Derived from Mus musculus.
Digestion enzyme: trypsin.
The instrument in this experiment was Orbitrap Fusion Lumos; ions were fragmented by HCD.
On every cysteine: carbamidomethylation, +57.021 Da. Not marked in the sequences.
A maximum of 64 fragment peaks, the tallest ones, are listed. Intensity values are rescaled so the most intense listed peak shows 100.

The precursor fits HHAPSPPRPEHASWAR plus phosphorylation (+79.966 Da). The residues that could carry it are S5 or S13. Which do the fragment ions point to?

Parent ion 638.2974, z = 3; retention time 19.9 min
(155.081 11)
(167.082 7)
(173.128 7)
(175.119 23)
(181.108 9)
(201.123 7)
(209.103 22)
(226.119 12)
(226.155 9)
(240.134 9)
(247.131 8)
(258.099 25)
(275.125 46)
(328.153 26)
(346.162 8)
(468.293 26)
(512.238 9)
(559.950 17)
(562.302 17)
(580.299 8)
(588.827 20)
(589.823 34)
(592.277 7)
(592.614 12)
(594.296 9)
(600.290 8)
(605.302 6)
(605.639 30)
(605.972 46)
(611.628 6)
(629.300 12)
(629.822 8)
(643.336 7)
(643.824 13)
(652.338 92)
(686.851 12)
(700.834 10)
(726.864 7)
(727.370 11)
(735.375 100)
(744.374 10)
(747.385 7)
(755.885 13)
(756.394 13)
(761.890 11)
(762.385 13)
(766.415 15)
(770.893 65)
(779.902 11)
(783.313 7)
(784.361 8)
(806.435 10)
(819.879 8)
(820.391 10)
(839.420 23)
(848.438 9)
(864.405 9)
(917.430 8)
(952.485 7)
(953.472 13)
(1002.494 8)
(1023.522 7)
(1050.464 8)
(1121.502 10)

HHAPS(+79.97)PPRPEHASWAR, with S5 as the site. S5, not S13, is consistent with y11^2 at 652.338 and y6 at 727.370.

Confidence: 0.99
Labelled peaks: 175.12 (y1); 181.11 (int HA-28); 209.10 (int HA); 247.13 (a2); 275.13 (b2); 328.15 (b3-18); 346.16 (b3); 512.24 (b5-98); 605.64 (precursor-98^3); 605.97 (precursor-98^3+i); 643.34 (y11-18^2); 643.82 (y11-17^2); 652.34 (y11^2); 686.85 (y12-98^2); 727.37 (y6); 735.38 (y13-98^2); 770.89 (y14-98^2); 784.36 (y13^2); 819.88 (y14^2); 839.42 (y15-98^2)